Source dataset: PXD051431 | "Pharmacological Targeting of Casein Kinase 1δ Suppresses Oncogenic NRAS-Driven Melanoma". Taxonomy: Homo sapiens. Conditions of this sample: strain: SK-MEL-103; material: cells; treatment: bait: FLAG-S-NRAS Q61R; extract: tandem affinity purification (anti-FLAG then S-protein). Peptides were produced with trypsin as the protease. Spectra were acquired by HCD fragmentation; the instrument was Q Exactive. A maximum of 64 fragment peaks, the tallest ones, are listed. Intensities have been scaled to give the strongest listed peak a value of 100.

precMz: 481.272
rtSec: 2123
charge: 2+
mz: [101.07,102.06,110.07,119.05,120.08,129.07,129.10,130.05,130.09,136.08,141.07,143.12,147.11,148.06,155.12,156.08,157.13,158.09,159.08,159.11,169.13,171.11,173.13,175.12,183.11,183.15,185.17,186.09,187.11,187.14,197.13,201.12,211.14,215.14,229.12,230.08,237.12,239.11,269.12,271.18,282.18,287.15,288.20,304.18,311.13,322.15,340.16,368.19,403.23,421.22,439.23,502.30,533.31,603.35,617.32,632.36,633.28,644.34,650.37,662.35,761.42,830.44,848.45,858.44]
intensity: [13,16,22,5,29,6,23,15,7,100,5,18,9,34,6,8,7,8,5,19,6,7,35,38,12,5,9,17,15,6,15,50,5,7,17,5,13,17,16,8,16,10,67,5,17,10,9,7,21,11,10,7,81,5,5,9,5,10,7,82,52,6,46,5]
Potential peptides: {"LSVEGSTLR": 0.99}
Modifications: none
Calculated mass: 960.5240 Da
Bond coverage: 6 of 8
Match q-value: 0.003
Protein's organism: Homo sapiens
Neutral mass: 960.529 Da
Peptide ends: one end was not made by the enzyme
Order not shown by the fragments: G5-T7
Peak assignments: 102.06: immonium E, 158.09: y1-NH3, 159.11: internal-SV-CO, 173.13: a2, 175.12: y1, 183.11: b2-H2O, 187.11: internal-SV, 187.14: internal-TL-CO, 197.13: internal-TL-H2O, 201.12: b2, 215.14: internal-TL, 229.12: internal-VE, 271.18: y2-NH3, 282.18: b3-H2O, 288.20: y2, 533.31: y5, 644.34: y6-H2O, 662.35: y6, 761.42: y7, 830.44: y8-H2O, 848.45: y8